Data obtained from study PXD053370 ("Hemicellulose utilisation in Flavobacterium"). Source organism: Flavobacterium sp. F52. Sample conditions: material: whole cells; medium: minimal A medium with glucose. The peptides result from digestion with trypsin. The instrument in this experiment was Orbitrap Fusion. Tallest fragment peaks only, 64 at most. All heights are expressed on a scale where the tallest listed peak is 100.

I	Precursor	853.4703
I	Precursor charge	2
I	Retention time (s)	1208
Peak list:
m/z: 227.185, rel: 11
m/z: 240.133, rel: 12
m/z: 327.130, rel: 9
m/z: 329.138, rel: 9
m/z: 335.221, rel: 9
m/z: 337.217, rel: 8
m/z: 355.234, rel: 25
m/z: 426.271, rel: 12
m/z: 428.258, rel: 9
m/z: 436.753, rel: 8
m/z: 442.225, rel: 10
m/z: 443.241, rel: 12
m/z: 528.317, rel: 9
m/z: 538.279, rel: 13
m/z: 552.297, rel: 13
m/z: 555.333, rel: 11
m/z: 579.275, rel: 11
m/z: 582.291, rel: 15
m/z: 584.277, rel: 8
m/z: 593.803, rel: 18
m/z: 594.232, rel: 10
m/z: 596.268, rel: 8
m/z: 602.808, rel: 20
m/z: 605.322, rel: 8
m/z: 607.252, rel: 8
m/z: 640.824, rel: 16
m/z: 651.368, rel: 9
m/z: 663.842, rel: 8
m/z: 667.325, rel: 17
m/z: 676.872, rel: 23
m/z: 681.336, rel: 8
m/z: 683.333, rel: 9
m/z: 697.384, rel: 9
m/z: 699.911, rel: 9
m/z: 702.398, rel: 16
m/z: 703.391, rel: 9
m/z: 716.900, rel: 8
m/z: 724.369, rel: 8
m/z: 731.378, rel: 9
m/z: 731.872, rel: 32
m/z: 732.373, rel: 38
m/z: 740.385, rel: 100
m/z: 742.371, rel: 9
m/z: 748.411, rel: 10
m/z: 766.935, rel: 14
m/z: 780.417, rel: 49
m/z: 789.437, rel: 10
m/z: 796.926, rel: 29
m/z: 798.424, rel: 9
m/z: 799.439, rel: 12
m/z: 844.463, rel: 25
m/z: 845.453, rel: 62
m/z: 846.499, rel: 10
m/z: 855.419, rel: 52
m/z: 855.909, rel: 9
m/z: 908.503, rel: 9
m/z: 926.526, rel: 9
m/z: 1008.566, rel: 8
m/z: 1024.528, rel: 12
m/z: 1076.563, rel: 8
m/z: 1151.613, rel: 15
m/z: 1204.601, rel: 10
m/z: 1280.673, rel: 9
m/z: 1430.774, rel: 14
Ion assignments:
740.385	y12^2+
780.417	y6
732.373	y12-NH3^2+ 13C
731.872	y12-NH3^2+
796.926	y13^2+
355.234	b3
844.463	prec-H2O^2+
640.824	y10^2+
1151.613	y9
1430.774	b12
552.297	y4
538.279	b5-NH3
426.271	b4
442.225	IQAE internal
731.378	y12-H2O^2+
908.503	y7
926.526	b8
1280.673	y10
798.424	b7
337.217	b3-H2O
681.336	y5
1008.566	b9-NH3
Assignment: LIQAEKDKVEYLEK (toss-up, 50%) or LLQAEKDKVEYLEK (toss-up, 50%)
Leucine and isoleucine cannot be told apart here.
Measured neutral mass: 1704.926 Da